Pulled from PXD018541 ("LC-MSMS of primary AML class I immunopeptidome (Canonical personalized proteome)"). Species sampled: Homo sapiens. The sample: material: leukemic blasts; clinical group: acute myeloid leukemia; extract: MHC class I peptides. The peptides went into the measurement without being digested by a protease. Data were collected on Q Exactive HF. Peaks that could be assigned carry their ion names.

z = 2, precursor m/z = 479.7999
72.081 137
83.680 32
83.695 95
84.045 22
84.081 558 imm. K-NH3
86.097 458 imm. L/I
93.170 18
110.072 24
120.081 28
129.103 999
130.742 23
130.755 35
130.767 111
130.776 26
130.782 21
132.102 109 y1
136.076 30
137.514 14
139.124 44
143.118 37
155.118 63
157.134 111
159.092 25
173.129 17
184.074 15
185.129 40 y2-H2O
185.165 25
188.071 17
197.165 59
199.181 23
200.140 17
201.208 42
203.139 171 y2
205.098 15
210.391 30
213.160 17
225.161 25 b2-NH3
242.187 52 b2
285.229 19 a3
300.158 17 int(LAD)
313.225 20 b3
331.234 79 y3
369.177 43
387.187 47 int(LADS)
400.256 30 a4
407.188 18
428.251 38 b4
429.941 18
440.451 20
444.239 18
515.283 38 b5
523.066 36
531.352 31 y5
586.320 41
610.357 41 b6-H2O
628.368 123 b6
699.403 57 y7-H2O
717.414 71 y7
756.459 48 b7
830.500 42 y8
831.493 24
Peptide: KLADSIKAI
Reliability: 0.99
Not ruled out: -
Modified residues: none | Calculated mass: 957.5859 Da | Error: -0.7 ppm | Cleavages seen: 8 of 8 | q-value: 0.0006 | Source protein: TPR and ankyrin repeat-containing protein 1 (TRANK1, O15050) | Observed mass: 957.585 Da